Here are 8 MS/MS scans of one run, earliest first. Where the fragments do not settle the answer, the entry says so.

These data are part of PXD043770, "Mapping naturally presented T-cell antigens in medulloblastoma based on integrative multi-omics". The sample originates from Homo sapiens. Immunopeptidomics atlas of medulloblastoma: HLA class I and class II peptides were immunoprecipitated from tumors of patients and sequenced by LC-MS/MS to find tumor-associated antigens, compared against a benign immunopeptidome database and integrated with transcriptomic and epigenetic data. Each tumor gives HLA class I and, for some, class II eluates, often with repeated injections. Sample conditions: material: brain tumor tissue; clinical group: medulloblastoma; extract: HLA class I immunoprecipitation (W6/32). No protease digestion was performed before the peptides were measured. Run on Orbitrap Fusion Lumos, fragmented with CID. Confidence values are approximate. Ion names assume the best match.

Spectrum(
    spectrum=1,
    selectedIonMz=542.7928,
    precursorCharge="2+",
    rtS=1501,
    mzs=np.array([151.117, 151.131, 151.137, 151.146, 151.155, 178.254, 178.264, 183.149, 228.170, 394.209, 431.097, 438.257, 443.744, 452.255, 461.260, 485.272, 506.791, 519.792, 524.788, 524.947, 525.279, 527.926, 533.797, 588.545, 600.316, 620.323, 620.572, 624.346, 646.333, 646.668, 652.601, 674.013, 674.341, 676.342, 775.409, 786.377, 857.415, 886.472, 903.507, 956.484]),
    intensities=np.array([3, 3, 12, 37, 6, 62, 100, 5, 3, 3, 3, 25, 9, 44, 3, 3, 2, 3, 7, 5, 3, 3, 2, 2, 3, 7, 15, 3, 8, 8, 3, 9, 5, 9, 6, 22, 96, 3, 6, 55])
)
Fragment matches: [(600.32, "y4"), (786.38, "y6 +GE"), (857.42, "y7 +A"), (956.48, "y8 +V"), (228.17, "b2 +KV"), (485.27, "b5 +AGE"), (903.51, "b8 +RYV"), (452.26, "b8^2+"), (624.35, "b6-NH3"), (394.21, "b7-NH3^2+"), (886.47, "b8-NH3"), (443.74, "b8-NH3^2+")]
Candidate peptides: {"KVAGERYVY": "99%"}
Cleavages seen: 5 of 8

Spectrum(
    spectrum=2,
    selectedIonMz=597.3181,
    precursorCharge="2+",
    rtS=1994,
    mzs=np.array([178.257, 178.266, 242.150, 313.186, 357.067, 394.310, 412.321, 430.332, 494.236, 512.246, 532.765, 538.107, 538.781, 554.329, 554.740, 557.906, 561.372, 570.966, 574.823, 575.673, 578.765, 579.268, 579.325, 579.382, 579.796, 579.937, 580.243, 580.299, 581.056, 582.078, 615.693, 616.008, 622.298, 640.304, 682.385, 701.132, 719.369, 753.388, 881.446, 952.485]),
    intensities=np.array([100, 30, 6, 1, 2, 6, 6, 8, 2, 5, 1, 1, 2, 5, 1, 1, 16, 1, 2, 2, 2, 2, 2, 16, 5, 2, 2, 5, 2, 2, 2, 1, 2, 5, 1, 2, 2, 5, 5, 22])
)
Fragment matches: [(512.25, "y4"), (640.30, "y5 +Q"), (753.39, "y6 +I"), (881.45, "y7 +Q"), (952.49, "y8 +A"), (242.15, "b2 +LQ"), (313.19, "b3 +A"), (554.33, "b5 +QI"), (682.39, "b6 +Q"), (538.78, "b9^2+ +EQH"), (494.24, "y4-H2O"), (622.30, "y5-H2O")]
Candidate peptides: {"LQAQIQEQHV": "99%"}
Cleavages seen: 6 of 9

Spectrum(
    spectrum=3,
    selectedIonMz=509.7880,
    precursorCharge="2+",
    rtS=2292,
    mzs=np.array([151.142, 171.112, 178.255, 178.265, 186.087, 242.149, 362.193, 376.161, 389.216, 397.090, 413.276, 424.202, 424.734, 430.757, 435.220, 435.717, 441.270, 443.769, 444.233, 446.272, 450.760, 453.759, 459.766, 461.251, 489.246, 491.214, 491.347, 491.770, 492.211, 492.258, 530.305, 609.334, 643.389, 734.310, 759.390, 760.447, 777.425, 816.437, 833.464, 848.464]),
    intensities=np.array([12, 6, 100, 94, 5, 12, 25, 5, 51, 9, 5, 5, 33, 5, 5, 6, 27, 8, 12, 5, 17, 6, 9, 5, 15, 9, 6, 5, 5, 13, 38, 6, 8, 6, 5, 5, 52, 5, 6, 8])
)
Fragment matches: [(446.27, "y4"), (609.33, "y5 +Y"), (777.43, "y7 +PA"), (389.22, "y7^2+"), (848.46, "y8 +A"), (424.73, "y8^2+"), (171.11, "b2 +VA"), (242.15, "b3 +A"), (816.44, "b8")]
Candidate peptides: {"VAAPAYSRAL": "99%"}
Cleavages seen: 5 of 9

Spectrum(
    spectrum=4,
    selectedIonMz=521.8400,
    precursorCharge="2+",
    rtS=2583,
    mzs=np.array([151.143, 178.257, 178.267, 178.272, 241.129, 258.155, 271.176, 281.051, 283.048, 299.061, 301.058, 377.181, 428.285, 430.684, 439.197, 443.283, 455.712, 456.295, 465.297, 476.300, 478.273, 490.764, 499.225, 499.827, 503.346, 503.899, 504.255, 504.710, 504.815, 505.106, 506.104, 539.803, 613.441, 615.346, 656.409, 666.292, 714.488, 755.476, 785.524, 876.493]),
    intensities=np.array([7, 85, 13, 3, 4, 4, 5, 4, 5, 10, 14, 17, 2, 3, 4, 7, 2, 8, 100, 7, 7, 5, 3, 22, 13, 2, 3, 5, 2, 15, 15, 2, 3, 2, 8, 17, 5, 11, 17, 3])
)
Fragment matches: [(613.44, "y5"), (714.49, "y6 +T"), (785.52, "y7 +A"), (258.16, "b2 +TR"), (656.41, "b6"), (755.48, "b7 +V"), (456.30, "b8^2+ +R"), (271.18, "y2-NH3"), (241.13, "b2-NH3")]
Candidate peptides: {"TRATILVRL": "90%"}
Cleavages seen: 6 of 8

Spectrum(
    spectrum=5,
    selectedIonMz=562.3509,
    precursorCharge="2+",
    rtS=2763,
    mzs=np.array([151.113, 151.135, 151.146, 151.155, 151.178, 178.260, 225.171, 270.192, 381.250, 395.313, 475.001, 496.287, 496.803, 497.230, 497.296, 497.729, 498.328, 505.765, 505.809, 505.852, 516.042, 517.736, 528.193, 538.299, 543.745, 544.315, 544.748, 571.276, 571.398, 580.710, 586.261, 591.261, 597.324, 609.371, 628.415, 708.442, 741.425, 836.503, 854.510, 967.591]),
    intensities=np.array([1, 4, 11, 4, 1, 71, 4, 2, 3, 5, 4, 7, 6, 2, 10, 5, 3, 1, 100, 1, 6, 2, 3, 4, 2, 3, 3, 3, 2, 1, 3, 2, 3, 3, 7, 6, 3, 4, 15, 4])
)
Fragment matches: none
Candidate peptides: no reliable match

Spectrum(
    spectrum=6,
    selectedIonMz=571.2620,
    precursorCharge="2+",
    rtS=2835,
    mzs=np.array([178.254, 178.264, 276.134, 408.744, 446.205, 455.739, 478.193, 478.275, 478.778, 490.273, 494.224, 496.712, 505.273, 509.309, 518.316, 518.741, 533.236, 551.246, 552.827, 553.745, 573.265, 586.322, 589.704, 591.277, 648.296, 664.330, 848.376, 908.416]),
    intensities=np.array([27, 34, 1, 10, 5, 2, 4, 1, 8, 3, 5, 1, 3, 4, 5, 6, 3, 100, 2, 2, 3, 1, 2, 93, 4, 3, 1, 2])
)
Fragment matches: [(494.22, "y4"), (551.25, "y5 +G"), (664.33, "y6 +I"), (276.13, "b2 +FQ"), (478.19, "b4 +SD"), (591.28, "b5 +I"), (648.30, "b6 +G"), (908.42, "b8 +PY"), (533.24, "y5-H2O"), (848.38, "y8-H2O"), (573.27, "b5-H2O"), (446.21, "GPYQ internal")]
Candidate peptides: {"FQSDIGPYQS": "99%"}
Cleavages seen: 5 of 9

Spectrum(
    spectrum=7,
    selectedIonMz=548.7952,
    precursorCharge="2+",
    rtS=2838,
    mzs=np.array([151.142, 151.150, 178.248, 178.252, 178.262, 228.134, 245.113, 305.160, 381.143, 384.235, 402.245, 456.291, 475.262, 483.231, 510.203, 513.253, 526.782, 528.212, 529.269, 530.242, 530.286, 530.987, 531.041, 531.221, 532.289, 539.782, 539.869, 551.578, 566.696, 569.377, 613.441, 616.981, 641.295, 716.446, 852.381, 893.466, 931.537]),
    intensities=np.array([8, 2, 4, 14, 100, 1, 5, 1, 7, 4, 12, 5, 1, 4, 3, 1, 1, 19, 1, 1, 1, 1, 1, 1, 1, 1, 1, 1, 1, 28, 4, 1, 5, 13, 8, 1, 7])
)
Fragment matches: [(381.14, "y3 +SQM[Oxidation]"), (528.21, "y4 +F"), (641.30, "y5 +I"), (456.29, "b4"), (569.38, "b5 +I"), (716.45, "b6 +F"), (402.25, "b7^2+ +S"), (931.54, "b8 +Q"), (510.20, "y4-H2O"), (539.78, "parent-H2O^2+")]
Candidate peptides: {"SRVLIFSQM[Oxidation]": "99%"}
Cleavages seen: 5 of 8

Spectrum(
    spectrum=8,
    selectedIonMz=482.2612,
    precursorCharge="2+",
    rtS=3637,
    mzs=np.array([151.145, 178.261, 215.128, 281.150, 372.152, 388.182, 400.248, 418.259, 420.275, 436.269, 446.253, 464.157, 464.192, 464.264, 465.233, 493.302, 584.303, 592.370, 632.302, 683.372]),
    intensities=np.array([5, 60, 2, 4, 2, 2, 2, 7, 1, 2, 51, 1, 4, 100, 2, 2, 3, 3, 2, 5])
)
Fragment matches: [(281.15, "y2 +YV"), (493.30, "y4 +LV"), (592.37, "y5 +V"), (372.15, "b4"), (584.30, "b6 +VL"), (683.37, "b7 +V")]
Candidate peptides: {"GQGEVLVYV": "90%"}
Cleavages seen: 4 of 8